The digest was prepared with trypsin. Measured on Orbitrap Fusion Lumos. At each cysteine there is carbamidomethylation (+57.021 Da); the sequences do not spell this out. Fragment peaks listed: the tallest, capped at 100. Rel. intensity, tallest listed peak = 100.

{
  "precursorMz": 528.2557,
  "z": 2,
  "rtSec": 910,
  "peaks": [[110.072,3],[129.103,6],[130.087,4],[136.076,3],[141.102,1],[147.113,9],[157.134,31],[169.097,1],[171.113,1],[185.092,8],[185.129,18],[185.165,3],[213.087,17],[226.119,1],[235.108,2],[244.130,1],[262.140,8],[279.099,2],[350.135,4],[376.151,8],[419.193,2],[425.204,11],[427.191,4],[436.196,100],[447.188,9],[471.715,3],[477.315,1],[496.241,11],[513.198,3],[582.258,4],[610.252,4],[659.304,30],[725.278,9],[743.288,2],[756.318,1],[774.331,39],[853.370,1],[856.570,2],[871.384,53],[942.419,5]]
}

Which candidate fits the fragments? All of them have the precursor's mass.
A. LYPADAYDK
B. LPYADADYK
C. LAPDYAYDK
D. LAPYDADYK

C, which is LAPDYAYDK. The counts of b and y ions that match are 6 for A, 5 for B, 11 for C and 9 for D.

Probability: 99%
Annotated peaks: 129.103 (y1-H2O); 130.087 (y1-NH3); 136.076 (immonium Y); 141.102 (internal AP-CO); 147.113 (y1); 157.134 (a2); 169.097 (internal AP); 185.092 (internal PD-CO); 185.129 (b2); 213.087 (internal PD); 235.108 (internal YA); 244.130 (y2-H2O); 262.140 (y2); 279.099 (internal DY); 350.135 (internal DYA); 376.151 (internal PDY); 425.204 (y3); 427.191 (y7-H2O 2+); 436.196 (y7 2+); 447.188 (internal APDY); 471.715 (y8 2+); 496.241 (y4); 513.198 (internal DYAY); 610.252 (internal PDYAY); 659.304 (y5); 725.278 (internal PDYAYD); 756.318 (y6-H2O); 774.331 (y6); 853.370 (y7-H2O); 871.384 (y7); 942.419 (y8)